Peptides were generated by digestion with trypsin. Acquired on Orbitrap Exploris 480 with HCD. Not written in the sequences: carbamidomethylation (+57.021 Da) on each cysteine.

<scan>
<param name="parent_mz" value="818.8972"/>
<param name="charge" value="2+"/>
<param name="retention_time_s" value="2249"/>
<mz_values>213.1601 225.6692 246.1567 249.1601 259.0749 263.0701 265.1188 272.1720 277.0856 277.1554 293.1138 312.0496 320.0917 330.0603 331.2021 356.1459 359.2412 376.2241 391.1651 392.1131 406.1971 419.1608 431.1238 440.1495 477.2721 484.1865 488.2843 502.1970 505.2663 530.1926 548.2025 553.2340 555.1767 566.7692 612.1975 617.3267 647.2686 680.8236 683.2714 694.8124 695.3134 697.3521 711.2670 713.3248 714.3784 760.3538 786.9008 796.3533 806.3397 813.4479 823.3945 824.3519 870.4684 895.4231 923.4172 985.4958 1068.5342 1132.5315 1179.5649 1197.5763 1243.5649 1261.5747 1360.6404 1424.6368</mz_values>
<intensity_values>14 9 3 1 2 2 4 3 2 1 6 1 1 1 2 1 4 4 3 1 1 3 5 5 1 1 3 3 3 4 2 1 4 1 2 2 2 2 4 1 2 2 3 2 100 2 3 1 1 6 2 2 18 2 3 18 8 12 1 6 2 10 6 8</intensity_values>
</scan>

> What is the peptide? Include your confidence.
{"VLYEM(+15.99)DGVPEELAR": "high"}

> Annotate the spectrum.
246.1567 [y2+]; 359.2412 [y3+]; 488.2843 [y4+]; 617.3267 [y5+]; 714.3784 [y6+]; 813.4479 [y7+]; 870.4684 [y8+]; 985.4958 [y9+]; 1132.5315 [y10+]; 566.7692 [y10++]; 1261.5747 [y11+]; 1424.6368 [y12+]; 213.1601 [b2+]; 376.2241 [b3+]; 505.2663 [b4+]; 824.3519 [b7+]; 923.4172 [b8+]; 697.3521 [y6-NH3+]; 1068.5342 [y10-CH4SO+]; 1197.5763 [y11-CH4SO+]; 1243.5649 [y11-H2O+]; 1360.6404 [y12-CH4SO+]; 760.3538 [y13-H2O++]; 806.3397 [b7-H2O+]; 477.2721 [a4+]; 796.3533 [a7+]; 895.4231 [a8+]; 786.9008 [precursor-CH4SO++]; 249.1601 [LY-CO internal]; 259.0749 [EM(+15.99)-H2O internal]; 263.0701 [M(+15.99)D internal]; 265.1188 [YE-CO internal]; 277.0856 [EM(+15.99) internal]; 277.1554 [LY internal]; 293.1138 [YE internal]; 320.0917 [M(+15.99)DG internal]; 356.1459 [PEE internal]; 392.1131 [EM(+15.99)D internal]; 406.1971 [LYE internal]; 419.1608 [M(+15.99)DGV internal]; 440.1495 [YEM(+15.99) internal]; 553.2340 [LYEM(+15.99) internal]; 555.1767 [YEM(+15.99)D internal]

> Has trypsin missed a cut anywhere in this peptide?
There are none.

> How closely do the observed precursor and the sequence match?
-1.0 ppm, based on a calculated m/z of 818.8980.

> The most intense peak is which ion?
For m/z 714.3784, the assignment is y6+: the last 6 residues (PEELAR), charge 1+.